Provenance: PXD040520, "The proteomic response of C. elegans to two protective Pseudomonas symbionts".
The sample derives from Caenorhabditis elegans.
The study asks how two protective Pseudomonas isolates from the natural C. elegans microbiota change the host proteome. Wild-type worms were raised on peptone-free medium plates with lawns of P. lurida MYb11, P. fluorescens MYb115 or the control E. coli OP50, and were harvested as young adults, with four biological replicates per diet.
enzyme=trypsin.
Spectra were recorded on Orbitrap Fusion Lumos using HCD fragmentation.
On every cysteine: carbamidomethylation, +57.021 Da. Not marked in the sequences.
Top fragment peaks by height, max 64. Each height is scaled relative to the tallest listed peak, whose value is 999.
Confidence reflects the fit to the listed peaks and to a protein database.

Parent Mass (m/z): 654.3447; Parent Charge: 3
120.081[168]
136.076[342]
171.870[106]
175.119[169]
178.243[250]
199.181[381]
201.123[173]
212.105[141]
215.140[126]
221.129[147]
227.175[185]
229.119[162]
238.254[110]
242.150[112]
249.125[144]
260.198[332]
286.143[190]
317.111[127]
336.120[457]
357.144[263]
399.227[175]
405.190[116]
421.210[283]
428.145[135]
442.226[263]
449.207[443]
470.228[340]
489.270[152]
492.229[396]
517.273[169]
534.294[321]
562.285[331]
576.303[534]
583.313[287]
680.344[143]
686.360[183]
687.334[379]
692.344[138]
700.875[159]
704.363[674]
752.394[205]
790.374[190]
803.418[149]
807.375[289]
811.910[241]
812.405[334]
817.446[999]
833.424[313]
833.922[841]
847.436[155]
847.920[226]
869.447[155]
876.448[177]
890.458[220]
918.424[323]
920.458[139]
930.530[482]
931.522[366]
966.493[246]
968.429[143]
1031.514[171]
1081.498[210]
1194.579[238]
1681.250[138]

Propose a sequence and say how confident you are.
YGDLIPSDGIIIQSNDLK
Estimated confidence: 99%

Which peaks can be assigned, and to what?
y2 (260.198), y4 (489.270), y5 (576.303), y6 (704.363), y7 (817.446), y8 (930.530), b3 (336.120), b4 (449.207), b5 (562.285), b9 (918.424), b10 (1031.514), y6-H2O (686.360), y6-NH3 (687.334), a4 (421.210), a5 (534.294), int GDL (286.143), int SND (317.111), int PSDG (357.144), int GDLI (399.227), int PSDGI (470.228), int PSDGII (583.313), imm(Y) (136.076)

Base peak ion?
That peak, m/z 817.446, is y7: the last 7 residues (IQSNDLK), charge 1+.